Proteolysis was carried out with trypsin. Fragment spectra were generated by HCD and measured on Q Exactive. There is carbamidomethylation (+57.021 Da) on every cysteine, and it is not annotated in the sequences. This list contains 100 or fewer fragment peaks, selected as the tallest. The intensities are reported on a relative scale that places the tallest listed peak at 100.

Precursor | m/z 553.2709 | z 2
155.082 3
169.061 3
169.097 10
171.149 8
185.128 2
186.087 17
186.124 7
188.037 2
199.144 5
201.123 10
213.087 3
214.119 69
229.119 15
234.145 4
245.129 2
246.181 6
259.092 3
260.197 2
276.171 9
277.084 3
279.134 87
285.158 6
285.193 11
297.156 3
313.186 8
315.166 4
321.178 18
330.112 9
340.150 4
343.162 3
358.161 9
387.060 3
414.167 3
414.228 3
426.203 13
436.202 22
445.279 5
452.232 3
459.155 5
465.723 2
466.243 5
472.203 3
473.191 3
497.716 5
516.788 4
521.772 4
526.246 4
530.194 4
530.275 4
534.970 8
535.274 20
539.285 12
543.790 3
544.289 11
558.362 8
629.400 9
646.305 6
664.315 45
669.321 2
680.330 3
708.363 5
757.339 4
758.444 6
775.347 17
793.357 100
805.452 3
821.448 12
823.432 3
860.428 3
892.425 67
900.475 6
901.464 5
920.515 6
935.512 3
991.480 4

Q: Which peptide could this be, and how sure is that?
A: GGVVEEVDSSK - 99%

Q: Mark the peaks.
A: 793.357: y7 | 214.119: b3 | 892.425: y8 | 664.315: y6 | 436.202: y4 | 535.274: y5 | 321.178: y3 | 775.347: y7-H2O | 229.119: int VE | 285.193: a4 | 201.123: int VE-CO | 358.161: int VEE | 171.149: int VV-CO | 313.186: b4 | 186.124: a3 | 646.305: y6-H2O | 199.144: int VV | 234.145: y2 | 991.480: y9 | 340.150: int VEE-H2O | 259.092: int EE | 473.191: int EEVD

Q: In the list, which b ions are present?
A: b3 and b4.

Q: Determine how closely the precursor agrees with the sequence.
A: Using the theoretical m/z of 553.2722, one obtains an error of -2.4 ppm.